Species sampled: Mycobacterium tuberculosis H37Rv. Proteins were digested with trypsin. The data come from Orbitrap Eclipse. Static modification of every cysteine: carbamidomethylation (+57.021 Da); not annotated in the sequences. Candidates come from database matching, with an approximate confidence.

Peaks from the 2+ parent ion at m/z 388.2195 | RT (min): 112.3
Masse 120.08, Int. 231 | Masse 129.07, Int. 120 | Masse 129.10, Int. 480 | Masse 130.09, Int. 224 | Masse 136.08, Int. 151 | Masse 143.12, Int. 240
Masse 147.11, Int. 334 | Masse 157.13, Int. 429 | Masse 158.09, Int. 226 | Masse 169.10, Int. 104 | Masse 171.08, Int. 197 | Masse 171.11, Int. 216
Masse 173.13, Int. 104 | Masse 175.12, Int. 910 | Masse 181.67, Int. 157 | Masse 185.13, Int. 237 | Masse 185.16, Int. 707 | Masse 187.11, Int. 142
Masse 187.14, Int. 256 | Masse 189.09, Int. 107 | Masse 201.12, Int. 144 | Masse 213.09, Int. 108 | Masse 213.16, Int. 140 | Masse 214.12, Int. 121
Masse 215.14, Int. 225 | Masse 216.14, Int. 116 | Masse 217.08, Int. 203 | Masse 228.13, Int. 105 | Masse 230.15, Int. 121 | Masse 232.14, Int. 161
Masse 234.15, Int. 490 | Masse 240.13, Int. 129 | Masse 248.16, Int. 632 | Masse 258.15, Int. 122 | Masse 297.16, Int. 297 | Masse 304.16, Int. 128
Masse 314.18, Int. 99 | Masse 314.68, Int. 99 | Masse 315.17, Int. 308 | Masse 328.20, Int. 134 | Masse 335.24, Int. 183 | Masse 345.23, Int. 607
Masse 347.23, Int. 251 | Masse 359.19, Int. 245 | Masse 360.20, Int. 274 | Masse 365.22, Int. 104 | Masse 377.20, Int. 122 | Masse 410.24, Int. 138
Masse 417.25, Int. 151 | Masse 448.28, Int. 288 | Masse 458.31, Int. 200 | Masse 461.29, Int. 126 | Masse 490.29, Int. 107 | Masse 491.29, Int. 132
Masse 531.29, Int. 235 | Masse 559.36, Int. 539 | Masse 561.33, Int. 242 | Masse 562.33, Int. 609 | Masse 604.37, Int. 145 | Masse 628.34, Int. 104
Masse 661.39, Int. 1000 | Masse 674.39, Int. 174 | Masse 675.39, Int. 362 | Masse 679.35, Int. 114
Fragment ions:
| m/z | ion |
|---|---|
| 175.12 | y1+ +R |
| 232.14 | y2+ +G |
| 345.23 | y3+ +L |
| 458.31 | y4+ +I |
| 559.36 | y5+ +T |
| 674.39 | y6+ +D |
| 217.08 | b2+ +TD |
| 158.09 | y1-NH3+ |
| 328.20 | y3-NH3+ |
| 189.09 | a2+ |
Assignment: TDTILGR, 0.99
Elemental formula: C32H58N10O12
Theoretical neutral mass: 774.4236 Da
Precursor mass error: +1.1 ppm
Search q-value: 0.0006
Neutral mass: 774.424 Da
Order taken from the database: none